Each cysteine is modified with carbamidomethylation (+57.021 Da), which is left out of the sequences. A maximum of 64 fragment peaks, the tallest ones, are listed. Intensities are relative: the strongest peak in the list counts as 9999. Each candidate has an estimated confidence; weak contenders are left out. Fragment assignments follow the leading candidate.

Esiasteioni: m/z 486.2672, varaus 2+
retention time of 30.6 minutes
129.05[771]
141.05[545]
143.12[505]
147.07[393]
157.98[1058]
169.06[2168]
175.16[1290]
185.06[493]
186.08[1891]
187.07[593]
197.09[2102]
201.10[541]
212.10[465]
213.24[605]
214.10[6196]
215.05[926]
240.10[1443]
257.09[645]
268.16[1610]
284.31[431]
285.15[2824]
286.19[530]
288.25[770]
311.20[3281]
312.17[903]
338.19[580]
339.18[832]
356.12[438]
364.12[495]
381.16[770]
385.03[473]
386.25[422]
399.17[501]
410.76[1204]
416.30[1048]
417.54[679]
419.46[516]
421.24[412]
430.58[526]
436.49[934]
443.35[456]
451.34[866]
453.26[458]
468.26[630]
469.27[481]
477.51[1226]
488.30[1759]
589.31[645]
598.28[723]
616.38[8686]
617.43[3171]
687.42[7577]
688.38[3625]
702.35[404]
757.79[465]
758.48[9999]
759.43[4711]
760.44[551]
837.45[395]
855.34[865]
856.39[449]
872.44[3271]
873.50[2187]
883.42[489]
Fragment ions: 175.16 [y1 +R] | 288.25 [y2 +L] | 488.30 [y4 +AQ[+0.9840]] | 616.38 [y5 +Q] | 687.42 [y6 +A] | 758.48 [y7 +A] | 872.44 [y8 +N] | 214.10 [b2 +VN] | 285.15 [b3 +A] | 356.12 [b4 +A] | 197.09 [b2-17] | 268.16 [b3-17] | 338.19 [b4-18] | 339.18 [b4-17] | 186.08 [a2] | 257.09 [a3] | 477.51 [precursor-18^2] | 617.43 [y5 13C] | 688.38 [y6 13C] | 759.43 [y7 13C] | 873.50 [y8 13C]
Proposed peptides:
1. VNAAQAQ[+0.9840]LR (prob. 70%)
2. VNAAQ[+0.9840]AQLR (prob. 25%)
Observed mass: 970.520 Da

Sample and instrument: The protease used was trypsin. The peptide ions were fragmented by HCD; the mass spectrometer was Orbitrap Fusion. Low-resolution MS/MS; allow 0.5 m/z on fragment masses.